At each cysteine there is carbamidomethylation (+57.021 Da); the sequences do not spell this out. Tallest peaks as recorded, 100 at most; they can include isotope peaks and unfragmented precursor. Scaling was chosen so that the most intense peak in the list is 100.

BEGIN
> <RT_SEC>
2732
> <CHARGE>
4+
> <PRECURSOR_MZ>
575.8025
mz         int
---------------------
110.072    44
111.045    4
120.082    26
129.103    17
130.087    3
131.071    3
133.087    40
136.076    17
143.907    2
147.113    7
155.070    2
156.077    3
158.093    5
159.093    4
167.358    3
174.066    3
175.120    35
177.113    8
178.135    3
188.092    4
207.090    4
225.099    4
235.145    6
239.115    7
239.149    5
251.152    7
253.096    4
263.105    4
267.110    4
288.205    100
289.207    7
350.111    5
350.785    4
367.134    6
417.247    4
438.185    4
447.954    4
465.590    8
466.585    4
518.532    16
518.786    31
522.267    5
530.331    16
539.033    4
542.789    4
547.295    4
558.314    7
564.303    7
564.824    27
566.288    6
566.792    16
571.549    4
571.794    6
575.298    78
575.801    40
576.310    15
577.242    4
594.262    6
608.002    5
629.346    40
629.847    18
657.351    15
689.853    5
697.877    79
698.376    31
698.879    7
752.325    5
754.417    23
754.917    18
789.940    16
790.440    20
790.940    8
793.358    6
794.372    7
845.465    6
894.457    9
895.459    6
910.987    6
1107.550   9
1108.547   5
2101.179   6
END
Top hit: NN(deam)HLNQAIHEEREAIIELR, 0.50 / N(deam)NHLNQAIHEEREAIIELR, 0.50
Source protein: RalA-binding protein 1 (RALBP1, Q15311); Location: 570-588; Protein's organism: Homo sapiens; Precursor neutral mass: 2299.181 Da
Assigned peaks (first sequence): 110.072 = imm(H) | 158.093 = y1-NH3+ | 175.120 = y1+ | 225.099 = internal-N(deam)H-CO | 239.115 = internal-HE-CO | 251.152 = internal-HL | 253.096 = internal-N(deam)H | 267.110 = internal-HE | 288.205 = y2+ | 289.207 = y2+ iso1 | 350.111 = b3-NH3+ | 367.134 = b3+ | 417.247 = y3+ | 465.590 = y11+++ | 518.532 = y17++++ | 518.786 = y17++++ iso1 | 530.331 = y4+ | 564.824 = y9++ | 571.549 = prec-NH3++++ | 575.801 = prec++++ | 594.262 = b5+ | 629.346 = y10++ | 629.847 = y10++ iso1 | 697.877 = y11++ | 698.376 = y11++ iso1 | 698.879 = y11++ iso2 | 754.417 = y12++ | 754.917 = y12++ iso1 | 789.940 = y13++ | 790.440 = y13++ iso1 | 790.940 = y13++ iso2 | 793.358 = b7+ | 910.987 = y15++

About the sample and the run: Taxonomy: Homo sapiens. The proteins were cleaved with trypsin. Precursors were fragmented using HCD.